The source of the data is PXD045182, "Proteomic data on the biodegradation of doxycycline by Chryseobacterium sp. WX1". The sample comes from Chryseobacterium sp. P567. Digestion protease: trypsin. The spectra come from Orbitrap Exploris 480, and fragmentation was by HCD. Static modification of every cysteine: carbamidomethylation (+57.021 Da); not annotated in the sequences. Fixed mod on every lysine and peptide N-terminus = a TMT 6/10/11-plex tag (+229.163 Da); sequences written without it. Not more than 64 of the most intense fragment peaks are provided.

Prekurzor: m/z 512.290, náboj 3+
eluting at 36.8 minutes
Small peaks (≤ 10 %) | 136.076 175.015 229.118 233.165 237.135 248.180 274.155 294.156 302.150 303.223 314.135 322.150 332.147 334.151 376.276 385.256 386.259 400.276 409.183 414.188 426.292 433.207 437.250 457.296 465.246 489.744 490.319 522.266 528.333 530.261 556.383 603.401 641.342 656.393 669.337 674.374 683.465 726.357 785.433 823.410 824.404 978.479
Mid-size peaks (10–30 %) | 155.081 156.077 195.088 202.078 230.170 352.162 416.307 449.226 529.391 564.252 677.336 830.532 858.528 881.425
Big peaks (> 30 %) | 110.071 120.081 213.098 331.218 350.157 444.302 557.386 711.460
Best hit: TLLPGFIDVHGH
Estimated confidence: 99%
Could also be: none
Mods: only the fixed ones | Calculated mass: 1533.8507 Da | Bond coverage: 11 of 11 | Precursor neutral mass: 1533.848 Da | Order not fixed by the main ion series: none
Interpreted peaks: 110.07 [imm H]; 120.08 [imm F]; 155.08 [int. PG]; 156.08 [y1]; 195.09 [y2-H2O]; 213.10 [y2]; 229.12 [int. ID]; 230.17 [tag ion]; 237.14 [int. VH]; 294.16 [int. VHG]; 302.15 [int. PGF]; 303.22 [a1]; 331.22 [b1]; 332.15 [y3-H2O]; 350.16 [y3]; 352.16 [int. DVH]; 409.18 [int. DVHG]; 416.31 [a2]; 426.29 [b2-H2O]; 433.21 [int. GFID]; 444.30 [b2]; 449.23 [y4]; 465.25 [int. IDVH]; 489.74 [y9++]; 529.39 [a3]; 530.26 [int. PGFID]; 557.39 [b3]; 564.25 [y5]; 677.34 [y6]; 683.47 [a5]; 711.46 [b5]; 824.40 [y7]; 830.53 [a6]; 858.53 [b6]; 881.43 [y8]; 978.48 [y9]